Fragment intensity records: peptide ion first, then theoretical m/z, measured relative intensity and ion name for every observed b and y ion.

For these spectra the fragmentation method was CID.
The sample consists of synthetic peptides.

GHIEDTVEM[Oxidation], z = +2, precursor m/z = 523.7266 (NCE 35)
    166.05;27 (y1)
    195.09;8 (b2)
    219.11;1 (b4^2+)
    295.10;48 (y2)
    308.17;2 (b3)
    327.15;1 (b6^2+)
    376.68;1 (b7^2+)
    394.16;10 (y3)
    437.21;8 (b4)
    441.20;4 (b8^2+)
    495.21;9 (y4)
    495.22;9 (y8^2+)
    552.24;6 (b5)
    610.24;5 (y5)
    653.29;12 (b6)
    739.28;1 (y6)
    752.36;100 (b7)
    852.37;1 (y7)
    881.40;91 (b8)

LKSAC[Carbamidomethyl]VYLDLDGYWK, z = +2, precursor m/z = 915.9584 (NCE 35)
    329.22;6 (b3)
    333.19;18 (y2)
    400.26;8 (b4)
    468.25;1 (b8^2+)
    496.26;4 (y3)
    505.25;2 (y8^2+)
    553.28;77 (y4)
    560.29;12 (b5)
    582.31;1 (b10^2+)
    636.32;1 (y10^2+)
    659.35;34 (b6)
    668.30;22 (y5)
    668.33;22 (b12^2+)
    716.33;3 (y11^2+)
    749.87;4 (b13^2+)
    781.39;90 (y6)
    795.37;4 (y13^2+)
    822.42;32 (b7)
    842.91;9 (b14^2+)
    859.42;36 (y14^2+)
    896.41;58 (y7)
    935.50;26 (b8)
    1009.50;52 (y8)
    1050.53;57 (b9)
    1163.61;17 (b10)
    1172.56;100 (y9)
    1271.63;34 (y10)
    1278.64;70 (b11)
    1335.66;6 (b12)
    1431.66;42 (y11)
    1498.72;26 (b13)
    1502.70;27 (y12)
    1589.73;75 (y13)
    1684.80;8 (b14)
    1717.83;1 (y14)

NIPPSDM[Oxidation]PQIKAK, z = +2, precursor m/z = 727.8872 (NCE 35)
    218.15;1 (y2)
    228.13;1 (b2)
    325.19;1 (b3)
    346.24;1 (y3)
    416.24;1 (y7^2+)
    422.24;1 (b4)
    459.33;1 (y4)
    473.75;1 (y8^2+)
    509.27;1 (b5)
    517.27;1 (y9^2+)
    565.80;1 (y10^2+)
    587.39;1 (y5)
    614.32;100 (y11^2+)
    619.32;1 (b11^2+)
    624.30;1 (b6)
    654.83;1 (b12^2+)
    670.87;3 (y12^2+)
    684.44;2 (y6)
    771.33;1 (b7)
    831.48;3 (y7)
    868.39;1 (b8)
    946.50;1 (y8)
    996.45;1 (b9)
    1033.53;1 (y9)
    1109.53;1 (b10)
    1130.59;2 (y10)
    1227.64;5 (y11)
    1237.62;1 (b11)
    1308.66;1 (b12)
    1340.72;1 (y12)

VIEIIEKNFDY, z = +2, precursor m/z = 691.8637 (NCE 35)
    213.16;11 (b2)
    297.11;26 (y2)
    342.20;31 (b3)
    408.18;1 (y6^2+)
    413.26;1 (b7^2+)
    444.18;5 (y3)
    455.29;38 (b4)
    464.72;2 (y7^2+)
    470.28;2 (b8^2+)
    521.27;2 (y8^2+)
    543.81;5 (b9^2+)
    558.22;7 (y4)
    568.37;28 (b5)
    585.79;8 (y9^2+)
    601.33;100 (b10^2+)
    642.33;2 (y10^2+)
    686.31;3 (y5)
    697.41;5 (b6)
    815.36;55 (y6)
    825.51;9 (b7)
    928.44;49 (y7)
    939.55;15 (b8)
    1041.53;18 (y8)
    1086.62;41 (b9)
    1170.57;27 (y9)
    1201.65;37 (b10)
    1283.65;1 (y10)

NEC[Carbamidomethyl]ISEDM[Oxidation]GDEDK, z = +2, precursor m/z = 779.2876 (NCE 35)
    244.09;4 (b2)
    262.14;2 (y2)
    391.18;4 (y3)
    404.12;17 (b3)
    413.15;1 (y7^2+)
    506.21;2 (y4)
    517.21;12 (b4)
    521.19;1 (y9^2+)
    563.23;9 (y5)
    577.73;1 (y10^2+)
    604.24;3 (b5)
    657.74;24 (y11^2+)
    710.27;13 (y6)
    722.27;5 (y12^2+)
    733.28;6 (b6)
    825.29;23 (y7)
    848.31;5 (b7)
    954.34;16 (y8)
    995.34;5 (b8)
    1041.37;100 (y9)
    1052.37;1 (b9)
    1154.45;25 (y10)
    1167.39;4 (b10)
    1296.44;6 (b11)
    1314.48;26 (y11)
    1411.46;3 (b12)

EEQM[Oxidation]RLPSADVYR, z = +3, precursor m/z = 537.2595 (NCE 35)
    175.12;1 (y1)
    219.13;1 (y3^2+)
    259.09;3 (b2)
    312.16;1 (y5^2+)
    338.18;6 (y2)
    345.65;2 (b5^2+)
    387.15;1 (b3)
    402.19;16 (b6^2+)
    404.20;41 (y7^2+)
    437.25;8 (y3)
    450.72;2 (b7^2+)
    460.75;3 (y8^2+)
    494.23;4 (b8^2+)
    529.75;7 (b9^2+)
    538.80;2 (y9^2+)
    552.28;17 (y4)
    587.26;1 (b10^2+)
    612.31;20 (y10^2+)
    623.31;17 (y5)
    636.80;1 (b11^2+)
    676.34;18 (y11^2+)
    690.29;1 (b5)
    710.35;15 (y6)
    718.33;1 (b12^2+)
    740.86;1 (y12^2+)
    803.37;4 (b6)
    807.40;100 (y7)
    900.42;1 (b7)
    920.48;2 (y8)

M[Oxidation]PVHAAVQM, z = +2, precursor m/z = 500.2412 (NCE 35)
    150.06;5 (y1)
    241.12;1 (b4^2+)
    245.10;1 (b2)
    276.63;1 (b5^2+)
    278.12;18 (y2)
    312.15;3 (b6^2+)
    344.16;2 (b3)
    361.69;14 (b7^2+)
    377.19;8 (y3)
    378.20;2 (y7^2+)
    425.72;100 (b8^2+)
    426.72;49 (y8^2+)
    448.22;2 (y4)
    481.22;2 (b4)
    519.26;1 (y5)
    552.26;2 (b5)
    623.30;15 (b6)
    656.32;2 (y6)
    722.37;53 (b7)
    755.39;1 (y7)
    850.42;24 (b8)
    852.44;4 (y8)

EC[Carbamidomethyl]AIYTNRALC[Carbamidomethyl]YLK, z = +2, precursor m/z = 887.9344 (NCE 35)
    260.20;4 (y2)
    290.08;4 (b2)
    361.12;21 (b3)
    423.26;23 (y3)
    462.26;1 (y7^2+)
    474.20;8 (b4)
    519.28;1 (y8^2+)
    540.25;4 (b9^2+)
    569.81;4 (y9^2+)
    583.29;57 (y4)
    596.79;5 (b10^2+)
    637.27;7 (b5)
    651.34;19 (y10^2+)
    676.81;23 (b11^2+)
    696.37;13 (y5)
    707.88;27 (y11^2+)
    738.31;3 (b6)
    743.40;32 (y12^2+)
    758.34;27 (b12^2+)
    767.41;22 (y6)
    814.88;11 (b13^2+)
    823.41;100 (y13^2+)
    852.36;7 (b7)
    923.51;10 (y7)
    1008.46;22 (b8)
    1037.56;28 (y8)
    1079.49;24 (b9)
    1138.60;50 (y9)
    1192.58;80 (b10)
    1301.67;84 (y10)
    1352.61;41 (b11)
    1414.75;13 (y11)
    1485.79;10 (y12)
    1515.67;51 (b12)
    1628.76;53 (b13)
    1645.82;1 (y13)

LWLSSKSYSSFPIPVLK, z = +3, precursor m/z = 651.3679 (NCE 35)
    260.20;1 (y2)
    285.20;1 (y5^2+)
    300.17;16 (b2)
    333.73;12 (y6^2+)
    358.21;1 (b6^2+)
    359.27;1 (y3)
    407.27;8 (y7^2+)
    413.25;4 (b3)
    456.32;8 (y4)
    483.26;1 (b8^2+)
    494.30;2 (y9^2+)
    500.29;3 (b4)
    526.77;1 (b9^2+)
    569.40;4 (y5)
    570.29;5 (b10^2+)
    575.83;1 (y10^2+)
    587.32;4 (b5)
    619.34;2 (y11^2+)
    643.82;4 (b11^2+)
    666.45;82 (y6)
    683.39;2 (y12^2+)
    692.35;1 (b12^2+)
    715.41;1 (b6)
    726.91;6 (y13^2+)
    748.89;2 (b13^2+)
    770.42;30 (y14^2+)
    797.42;1 (b14^2+)
    802.45;1 (b7)
    813.52;7 (y7)
    826.97;100 (y15^2+)
    846.95;2 (b15^2+)
    900.56;4 (y8)
    903.50;2 (b16^2+)
    920.01;5 (y16^2+)
    965.51;2 (b8)
    987.59;4 (y9)
    1052.54;2 (b9)
    1139.57;4 (b10)
    1150.65;1 (y10)
    1237.68;1 (y11)
    1286.64;4 (b11)
    1365.78;1 (y12)
    1496.78;1 (b13)

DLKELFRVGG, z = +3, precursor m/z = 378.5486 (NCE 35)
    133.06;8 (y2)
    179.11;2 (b3^2+)
    229.12;25 (b2)
    232.13;26 (y3)
    243.63;46 (b4^2+)
    268.15;40 (y5^2+)
    300.17;49 (b5^2+)
    324.70;21 (y6^2+)
    357.21;25 (b3)
    373.71;2 (b6^2+)
    388.23;85 (y4)
    389.22;18 (y7^2+)
    451.76;51 (b7^2+)
    453.26;94 (y8^2+)
    486.26;32 (b4)
    501.29;54 (b8^2+)
    509.81;77 (y9^2+)
    529.80;62 (b9^2+)
    535.30;100 (y5)
    599.34;41 (b5)
    648.38;1 (y6)
    746.41;1 (b6)
    777.43;1 (y7)

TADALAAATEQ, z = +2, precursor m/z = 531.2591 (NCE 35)
    173.09;1 (b2)
    276.12;4 (y2)
    288.12;1 (b3)
    359.16;3 (b4)
    377.17;31 (y3)
    448.20;98 (y4)
    472.24;21 (b5)
    519.24;51 (y5)
    543.28;30 (b6)
    590.28;33 (y6)
    614.31;100 (b7)
    685.35;40 (b8)
    703.36;4 (y7)
    774.40;1 (y8)
    786.40;9 (b9)
    889.43;1 (y9)
    915.44;8 (b10)

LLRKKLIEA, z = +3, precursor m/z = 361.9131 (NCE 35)
    192.14;1 (b3^2+)
    219.10;1 (y2)
    227.18;2 (b2)
    256.19;1 (b4^2+)
    287.18;1 (y5^2+)
    320.24;2 (b5^2+)
    332.18;21 (y3)
    351.23;1 (y6^2+)
    376.78;3 (b6^2+)
    383.28;1 (b3)
    429.28;4 (y7^2+)
    433.32;22 (b7^2+)
    445.27;1 (y4)
    485.82;13 (y8^2+)
    497.84;100 (b8^2+)
    511.37;1 (b4)
    573.36;1 (y5)
    639.47;1 (b5)
    752.55;1 (b6)
    865.63;1 (b7)